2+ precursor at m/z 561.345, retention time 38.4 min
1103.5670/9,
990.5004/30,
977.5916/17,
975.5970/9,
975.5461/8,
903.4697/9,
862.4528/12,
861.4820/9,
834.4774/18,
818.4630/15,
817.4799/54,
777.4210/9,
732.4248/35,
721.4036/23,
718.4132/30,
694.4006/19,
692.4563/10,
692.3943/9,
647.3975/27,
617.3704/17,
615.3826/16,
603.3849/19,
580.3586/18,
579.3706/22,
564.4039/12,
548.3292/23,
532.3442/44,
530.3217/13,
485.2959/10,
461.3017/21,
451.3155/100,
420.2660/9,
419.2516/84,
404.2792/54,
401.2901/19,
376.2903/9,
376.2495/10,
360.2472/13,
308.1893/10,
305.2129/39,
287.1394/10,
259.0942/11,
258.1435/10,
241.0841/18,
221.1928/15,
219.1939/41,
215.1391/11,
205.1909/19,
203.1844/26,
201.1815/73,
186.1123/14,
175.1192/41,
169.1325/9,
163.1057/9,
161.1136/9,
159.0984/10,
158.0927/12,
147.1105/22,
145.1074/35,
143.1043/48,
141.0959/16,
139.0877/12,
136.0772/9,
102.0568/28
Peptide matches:
* [iTRAQ8plex]-VTSELLR (confidence 99%)
Modifications: an iTRAQ 8-plex tag on the N-terminus; Elemental formula: C42[13C]7H88N13[15N]O15; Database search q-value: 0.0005
Fragment matches: 158.0927 = y1-NH3; 175.1192 = y1; 305.2129 = tag ion; 376.2903 = a1; 401.2901 = y3; 404.2792 = b1; 530.3217 = y4; 617.3704 = y5; 718.4132 = y6; 721.4036 = b4; 834.4774 = b5

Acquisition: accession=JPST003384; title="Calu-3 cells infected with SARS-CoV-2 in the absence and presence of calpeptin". The sample material stems from Homo sapiens. Experimental condition: strain: Calu-3; material: cells. Proteins were digested with trypsin. Spectra were acquired on TripleTOF 5600.